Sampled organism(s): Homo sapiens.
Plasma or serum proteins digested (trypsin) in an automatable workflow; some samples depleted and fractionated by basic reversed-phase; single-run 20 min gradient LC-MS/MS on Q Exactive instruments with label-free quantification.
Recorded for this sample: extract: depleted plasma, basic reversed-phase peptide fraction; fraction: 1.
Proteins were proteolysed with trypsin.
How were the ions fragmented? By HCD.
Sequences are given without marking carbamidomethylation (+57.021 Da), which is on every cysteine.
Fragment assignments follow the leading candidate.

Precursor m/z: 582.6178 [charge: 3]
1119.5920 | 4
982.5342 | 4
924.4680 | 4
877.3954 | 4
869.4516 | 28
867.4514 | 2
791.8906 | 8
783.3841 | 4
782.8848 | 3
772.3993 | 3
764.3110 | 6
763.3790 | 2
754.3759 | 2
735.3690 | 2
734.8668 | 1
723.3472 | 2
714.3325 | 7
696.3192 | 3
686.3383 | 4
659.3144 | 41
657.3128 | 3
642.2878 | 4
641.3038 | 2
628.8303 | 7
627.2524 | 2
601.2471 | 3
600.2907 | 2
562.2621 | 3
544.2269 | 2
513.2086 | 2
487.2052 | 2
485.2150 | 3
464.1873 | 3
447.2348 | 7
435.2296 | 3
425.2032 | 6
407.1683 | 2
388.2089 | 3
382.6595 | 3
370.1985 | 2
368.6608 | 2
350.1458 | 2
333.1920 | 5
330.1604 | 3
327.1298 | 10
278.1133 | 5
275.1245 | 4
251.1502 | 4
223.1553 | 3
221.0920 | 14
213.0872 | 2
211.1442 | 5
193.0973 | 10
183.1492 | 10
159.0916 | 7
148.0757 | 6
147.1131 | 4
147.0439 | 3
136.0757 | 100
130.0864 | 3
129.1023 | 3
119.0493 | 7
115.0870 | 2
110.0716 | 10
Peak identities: y_1 = 147.11 | y_2 = 333.19 | y_3 = 447.23 | y_4 = 562.26 | y_5 = 659.31 | y_5++ = 330.16 | y_6 = 772.40 | y_7 = 869.45 | y_7++ = 435.23 | y_8 = 982.53 | y_9 = 1119.59 | y_10++ = 628.83 | y_11++ = 686.34 | y_12++ = 734.87 | y_13++ = 763.38 | y_14++ = 791.89 | b_2 = 221.09 | b_3 = 278.11 | b_6 = 627.25 | b_7 = 764.31 | b_7++ = 382.66 | b_8 = 877.40 | y_1-H2O = 129.10 | y_1-NH3 = 130.09 | y_5-H2O = 641.30 | y_5-NH3 = 642.29 | y_14-H2O++ = 782.88 | y_14-NH3++ = 783.38 | a_2 = 193.10 | int LP-CO = 183.15 | int LP = 211.14 | int PN(deam) = 213.09 | int HL-CO = 223.16 | int HL = 251.15 | int HH = 275.12 | int PDN = 327.13 | int PN(deam)H = 350.15 | int HHL = 388.21 | int GPN(deam)H = 407.17 | int PN(deam)HH = 487.21 | int PDNW = 513.21 | int PN(deam)HHL = 600.29 | int PLPDNW = 723.35 | Imm-H = 110.07 | Imm-Y = 136.08 | Imm-W = 159.09 | y_12++ iso1 = 735.37
Proposed peptides:
1) YGGPN(deam)HHLPLPDNWK	99%
Modified residues: deamidation on N5
Share of listed intensity explained: 86%
Backbone bonds with an ion: 14 of 14
From protein: Carboxypeptidase N catalytic chain (CPN1, P15169)
Protein's organism: Homo sapiens
Residues the ladder does not order: none